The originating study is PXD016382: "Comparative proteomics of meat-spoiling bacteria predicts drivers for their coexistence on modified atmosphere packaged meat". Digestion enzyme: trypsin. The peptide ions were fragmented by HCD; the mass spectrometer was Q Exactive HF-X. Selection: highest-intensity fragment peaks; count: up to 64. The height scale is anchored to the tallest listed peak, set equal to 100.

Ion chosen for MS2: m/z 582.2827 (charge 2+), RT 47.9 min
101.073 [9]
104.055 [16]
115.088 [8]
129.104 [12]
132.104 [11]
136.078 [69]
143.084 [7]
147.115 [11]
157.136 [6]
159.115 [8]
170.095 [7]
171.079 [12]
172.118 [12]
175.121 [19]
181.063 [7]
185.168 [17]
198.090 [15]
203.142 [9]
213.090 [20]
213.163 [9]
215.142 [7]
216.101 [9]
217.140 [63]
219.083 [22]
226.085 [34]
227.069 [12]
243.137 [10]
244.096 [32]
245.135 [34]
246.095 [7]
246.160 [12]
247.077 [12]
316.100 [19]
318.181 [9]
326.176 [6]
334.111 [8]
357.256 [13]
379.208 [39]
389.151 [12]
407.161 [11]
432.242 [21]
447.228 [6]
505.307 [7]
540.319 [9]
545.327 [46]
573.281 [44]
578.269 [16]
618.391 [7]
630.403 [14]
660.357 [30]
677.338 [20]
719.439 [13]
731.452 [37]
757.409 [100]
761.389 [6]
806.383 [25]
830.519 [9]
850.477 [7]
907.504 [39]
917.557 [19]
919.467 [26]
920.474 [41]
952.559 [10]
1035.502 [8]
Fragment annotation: 175.121: y1 +R; 246.160: y2 +A; 432.242: y3 +W; 545.327: y4 +L; 660.357: y5 +D; 757.409: y6 +P; 379.208: y6 2+; 920.474: y7 +Y; 1035.502: y8 +D; 244.096: b2 +QD; 407.161: b3 +Y; 226.085: b2-H2O; 227.069: b2-NH3; 389.151: b3-H2O; 101.073: a1; 216.101: a2; 573.281: precursor-H2O 2+; 213.090: internal PD; 326.176: internal PDL; 136.078: imm. Y
Candidates, best first:
- QDYPDLWAR 0.90
Modifications: none; Formula: C53H74N14O16; Calculated monoisotopic mass: 1162.5407 Da; Error: +8.7 ppm; Explained intensity: 47%; Backbone bonds with an ion: 8 of 8; Observed mass: 1162.551 Da; Residues whose order the peaks leave open: none
Probable second peptide in the scan: MLIEVMENGK [z=2] - 147.115: y1; 245.135: b2; 318.181: y3; 447.228: y4; 578.269: y5; 677.338: y6; 806.383: y7; 919.467: y8